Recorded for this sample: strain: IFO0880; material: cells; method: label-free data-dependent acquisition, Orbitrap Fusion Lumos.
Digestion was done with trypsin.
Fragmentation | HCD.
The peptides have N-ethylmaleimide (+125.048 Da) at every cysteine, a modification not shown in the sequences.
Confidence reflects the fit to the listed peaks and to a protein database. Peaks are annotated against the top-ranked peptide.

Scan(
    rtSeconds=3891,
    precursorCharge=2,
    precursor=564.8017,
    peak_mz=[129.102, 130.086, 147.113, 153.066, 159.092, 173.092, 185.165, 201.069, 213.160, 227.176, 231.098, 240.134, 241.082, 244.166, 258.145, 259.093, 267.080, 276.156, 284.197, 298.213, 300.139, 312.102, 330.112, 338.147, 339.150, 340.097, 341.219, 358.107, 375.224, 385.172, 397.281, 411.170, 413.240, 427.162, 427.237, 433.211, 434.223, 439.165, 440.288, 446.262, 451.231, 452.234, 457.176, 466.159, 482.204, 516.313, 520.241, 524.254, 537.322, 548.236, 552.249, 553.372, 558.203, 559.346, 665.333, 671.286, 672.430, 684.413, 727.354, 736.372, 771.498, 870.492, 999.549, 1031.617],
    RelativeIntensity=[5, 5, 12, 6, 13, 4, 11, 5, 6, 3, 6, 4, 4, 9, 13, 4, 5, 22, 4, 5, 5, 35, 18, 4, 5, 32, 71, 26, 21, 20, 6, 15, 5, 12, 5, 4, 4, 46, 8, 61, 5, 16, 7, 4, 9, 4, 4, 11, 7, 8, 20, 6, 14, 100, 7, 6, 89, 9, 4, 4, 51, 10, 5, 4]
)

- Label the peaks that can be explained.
  147.11: y1 +K, 276.16: y2 +E, 375.22: y3 +V, 446.26: y4 +A, 559.35: y5 +L, 672.43: y6 +I, 771.50: y7 +V, 999.55: y8 +C, 358.11: b2 +EC, 457.18: b3 +V, 129.10: y1-H2O, 130.09: y1-NH3, 258.15: y2-H2O, 340.10: b2-H2O, 439.17: b3-H2O, 552.25: b4-H2O, 665.33: b5-H2O, 736.37: b6-H2O, 330.11: a2, 185.17: internal VI-CO, 213.16: internal VI, 227.18: internal IL, 284.20: internal LAV, 298.21: internal ILA, 397.28: internal VILA, 413.24: internal LAVE

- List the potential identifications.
  ECVILAVEK - very high, 99%

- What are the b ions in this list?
  b2 and b3.

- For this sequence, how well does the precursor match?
  Calculated m/z 564.8021 implies an error of -0.7 ppm.